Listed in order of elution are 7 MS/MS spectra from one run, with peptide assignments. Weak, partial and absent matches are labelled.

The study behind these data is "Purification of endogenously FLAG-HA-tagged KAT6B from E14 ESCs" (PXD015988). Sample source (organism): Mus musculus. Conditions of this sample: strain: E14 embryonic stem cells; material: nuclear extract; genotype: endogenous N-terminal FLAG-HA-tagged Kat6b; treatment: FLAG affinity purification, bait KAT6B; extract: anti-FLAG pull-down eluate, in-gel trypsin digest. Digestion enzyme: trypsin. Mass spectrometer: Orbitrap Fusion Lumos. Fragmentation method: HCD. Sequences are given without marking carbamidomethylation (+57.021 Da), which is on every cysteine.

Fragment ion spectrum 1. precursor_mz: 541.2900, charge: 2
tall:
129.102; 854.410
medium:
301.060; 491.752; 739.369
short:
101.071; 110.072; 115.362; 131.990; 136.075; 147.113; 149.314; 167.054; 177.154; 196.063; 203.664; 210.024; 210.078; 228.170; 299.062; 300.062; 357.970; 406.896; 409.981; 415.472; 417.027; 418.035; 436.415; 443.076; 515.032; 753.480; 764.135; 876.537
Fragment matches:
| m/z | ion |
|---|---|
| 129.102 | y1-H2O |
| 136.075 | immonium Y |
| 147.113 | y1 |
| 228.170 | b2 |
| 491.752 | y8^2 |
| 739.369 | y6 |
| 854.410 | y7 |
Assignment: VKDYGCIVK
Estimated confidence: 80%

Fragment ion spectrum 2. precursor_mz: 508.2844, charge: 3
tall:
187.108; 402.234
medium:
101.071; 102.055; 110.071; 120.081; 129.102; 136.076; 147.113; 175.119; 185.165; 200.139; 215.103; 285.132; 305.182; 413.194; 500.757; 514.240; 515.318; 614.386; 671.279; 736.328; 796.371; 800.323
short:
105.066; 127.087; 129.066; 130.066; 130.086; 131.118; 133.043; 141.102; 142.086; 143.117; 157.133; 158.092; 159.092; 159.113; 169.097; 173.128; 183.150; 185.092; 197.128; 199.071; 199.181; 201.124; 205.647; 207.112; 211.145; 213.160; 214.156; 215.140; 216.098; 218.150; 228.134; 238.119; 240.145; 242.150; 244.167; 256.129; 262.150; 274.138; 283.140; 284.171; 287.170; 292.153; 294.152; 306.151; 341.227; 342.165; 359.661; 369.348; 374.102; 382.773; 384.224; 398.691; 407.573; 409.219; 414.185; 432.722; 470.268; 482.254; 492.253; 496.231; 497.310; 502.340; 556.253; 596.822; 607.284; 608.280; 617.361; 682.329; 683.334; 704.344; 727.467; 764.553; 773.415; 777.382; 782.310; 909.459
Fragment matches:
| m/z | ion |
|---|---|
| 101.071 | immonium Q |
| 110.071 | immonium H |
| 120.081 | immonium F |
| 129.102 | y1-H2O |
| 130.086 | y1-NH3 |
| 147.113 | y1 |
| 200.139 | y2-H2O |
| 201.124 | y2-NH3 |
| 218.150 | y2 |
| 238.119 | int(PSA-H2O) |
| 256.129 | int(PSA) |
| 283.140 | int(PAN) |
| 285.132 | b2 |
| 287.170 | y3-H2O |
| 305.182 | y3 |
| 306.151 | b5^2 |
| 384.224 | y4-H2O |
| 398.691 | b7^2 |
| 402.234 | y4 |
| 413.194 | b3 |
| 496.231 | b4-H2O |
| 497.310 | y5-H2O |
| 514.240 | b4 |
| 515.318 | y5 |
| 614.386 | y6 |
| 682.329 | b6 |
| 727.467 | y7 |
| 796.371 | b7 |
| 909.459 | b8 |
Assignment: FHQTPANIVIPSAK
Estimated confidence: 99%

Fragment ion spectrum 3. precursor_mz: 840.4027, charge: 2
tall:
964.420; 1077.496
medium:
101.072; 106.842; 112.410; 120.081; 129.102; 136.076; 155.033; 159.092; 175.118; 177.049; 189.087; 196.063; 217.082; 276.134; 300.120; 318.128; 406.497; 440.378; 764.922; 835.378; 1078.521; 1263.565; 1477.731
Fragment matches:
| m/z | ion |
|---|---|
| 175.118 | y1 |
| 189.087 | a2 |
| 217.082 | b2 |
| 300.120 | b3-H2O |
| 318.128 | b3 |
| 835.378 | y7 |
| 964.420 | y8 |
| 1077.496 | y9 |
Assignment: SETVSVLEATEEETR
Estimated confidence: 90%

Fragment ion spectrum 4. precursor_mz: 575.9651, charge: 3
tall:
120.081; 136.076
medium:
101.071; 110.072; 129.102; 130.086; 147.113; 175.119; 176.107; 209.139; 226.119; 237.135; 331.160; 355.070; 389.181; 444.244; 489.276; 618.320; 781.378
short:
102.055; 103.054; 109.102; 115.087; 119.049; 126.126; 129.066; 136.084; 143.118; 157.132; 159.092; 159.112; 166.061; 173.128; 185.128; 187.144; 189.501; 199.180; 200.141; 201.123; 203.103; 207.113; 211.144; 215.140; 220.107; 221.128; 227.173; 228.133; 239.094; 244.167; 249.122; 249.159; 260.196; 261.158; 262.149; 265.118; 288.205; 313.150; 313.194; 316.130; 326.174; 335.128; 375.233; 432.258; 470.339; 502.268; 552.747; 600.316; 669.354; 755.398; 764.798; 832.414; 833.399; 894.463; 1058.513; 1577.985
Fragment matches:
| m/z | ion |
|---|---|
| 101.071 | immonium Q |
| 102.055 | immonium E |
| 136.076 | immonium Y |
| 175.119 | y1 |
| 203.103 | b2 |
| 228.133 | int(GGI) |
| 262.149 | y2 |
| 313.150 | b3-H2O |
| 331.160 | b3 |
| 375.233 | y3 |
| 389.181 | int(PQY) |
| 432.258 | y4 |
| 444.244 | b4 |
| 489.276 | y5 |
| 502.268 | int(IPQY) |
| 600.316 | y6-H2O |
| 618.320 | y6 |
| 669.354 | b6 |
| 781.378 | y7 |
| 832.414 | b7 |
| 894.463 | y8 |
Assignment: TTQIPQYLYEGGISR
Estimated confidence: 99%

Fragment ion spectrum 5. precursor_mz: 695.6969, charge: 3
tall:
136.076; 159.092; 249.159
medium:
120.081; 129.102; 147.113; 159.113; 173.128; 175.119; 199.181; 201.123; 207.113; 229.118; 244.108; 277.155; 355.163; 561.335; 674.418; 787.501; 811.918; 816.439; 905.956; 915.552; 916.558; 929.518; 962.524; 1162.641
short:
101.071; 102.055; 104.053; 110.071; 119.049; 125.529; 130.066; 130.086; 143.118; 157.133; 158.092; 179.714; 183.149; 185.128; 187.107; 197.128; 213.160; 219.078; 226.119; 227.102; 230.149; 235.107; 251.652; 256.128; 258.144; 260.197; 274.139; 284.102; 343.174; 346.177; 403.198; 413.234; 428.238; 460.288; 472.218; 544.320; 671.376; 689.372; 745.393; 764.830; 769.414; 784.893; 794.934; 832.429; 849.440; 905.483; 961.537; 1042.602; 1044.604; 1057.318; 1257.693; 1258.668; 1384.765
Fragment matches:
| m/z | ion |
|---|---|
| 101.071 | immonium Q |
| 104.053 | immonium M |
| 110.071 | immonium H |
| 120.081 | immonium F |
| 129.102 | y1-H2O |
| 130.086 | y1-NH3 |
| 136.076 | immonium Y |
| 147.113 | y1 |
| 157.133 | int(LA-CO) |
| 159.113 | int(SV-CO) |
| 173.128 | int(LS-CO) |
| 185.128 | int(LA) |
| 187.107 | int(SV) |
| 201.123 | int(LS) |
| 207.113 | int(SF-CO) |
| 219.078 | int(MS) |
| 235.107 | int(SF) |
| 249.159 | a2 |
| 256.128 | int(SVS-H2O) |
| 260.197 | y2 |
| 274.139 | int(SVS) |
| 277.155 | b2 |
| 346.177 | b3-H2O |
| 544.320 | y4 |
| 745.393 | y6 |
| 811.918 | y14^2 |
| 816.439 | y7 |
| 929.518 | y8 |
| 1042.602 | y9 |
| 1257.693 | y11 |
Assignment: YLSVSFMSQLLASNHFLK
Estimated confidence: 99%

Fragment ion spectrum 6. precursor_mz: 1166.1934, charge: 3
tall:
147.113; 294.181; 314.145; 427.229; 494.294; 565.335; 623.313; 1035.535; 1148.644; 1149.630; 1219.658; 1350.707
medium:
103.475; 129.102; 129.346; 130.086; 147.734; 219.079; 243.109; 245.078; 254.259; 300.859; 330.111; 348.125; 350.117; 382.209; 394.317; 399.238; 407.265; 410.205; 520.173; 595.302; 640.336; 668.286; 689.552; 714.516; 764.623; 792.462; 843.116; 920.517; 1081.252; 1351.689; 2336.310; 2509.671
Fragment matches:
| m/z | ion |
|---|---|
| 129.102 | y1-H2O |
| 130.086 | y1-NH3 |
| 147.113 | y1 |
| 219.079 | int(AM[Oxidation]) |
| 243.109 | b3 |
| 245.078 | int(DE) |
| 294.181 | y2 |
| 314.145 | b4 |
| 350.117 | int(AM[Oxidation]M) |
| 407.265 | y3 |
| 410.205 | b5-NH3 |
| 427.229 | b5 |
| 494.294 | y4 |
| 565.335 | y5 |
| 623.313 | b8-NH3 |
| 640.336 | b8 |
| 792.462 | y7 |
| 920.517 | y8 |
| 1035.535 | y9 |
| 1219.658 | y11 |
| 1350.707 | y12 |
Assignment: AGNALGGVDNEEEEELGDEAM[Oxidation]MALDQNLASLFK
Estimated confidence: 90%

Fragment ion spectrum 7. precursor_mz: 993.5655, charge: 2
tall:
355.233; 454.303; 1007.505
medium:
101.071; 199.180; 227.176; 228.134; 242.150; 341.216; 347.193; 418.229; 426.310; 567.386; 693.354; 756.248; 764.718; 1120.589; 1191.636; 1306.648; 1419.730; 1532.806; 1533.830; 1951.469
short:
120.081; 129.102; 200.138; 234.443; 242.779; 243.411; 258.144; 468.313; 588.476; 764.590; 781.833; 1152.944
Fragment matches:
| m/z | ion |
|---|---|
| 101.071 | immonium Q |
| 120.081 | immonium F |
| 129.102 | y1-H2O |
| 199.180 | a2 |
| 200.138 | int(QV-CO) |
| 227.176 | b2 |
| 228.134 | int(QV) |
| 242.150 | int(IQ) |
| 258.144 | y2-H2O |
| 341.216 | int(IQV) |
| 347.193 | y3 |
| 355.233 | b3 |
| 418.229 | y4 |
| 426.310 | a4 |
| 454.303 | b4 |
| 567.386 | b5 |
| 693.354 | y6 |
| 1007.505 | y9 |
| 1120.589 | y10 |
| 1191.636 | y11 |
| 1306.648 | y12 |
| 1419.730 | y13 |
| 1532.806 | y14 |
Assignment: IIQVILDAISNIFQAAEK
Estimated confidence: 99%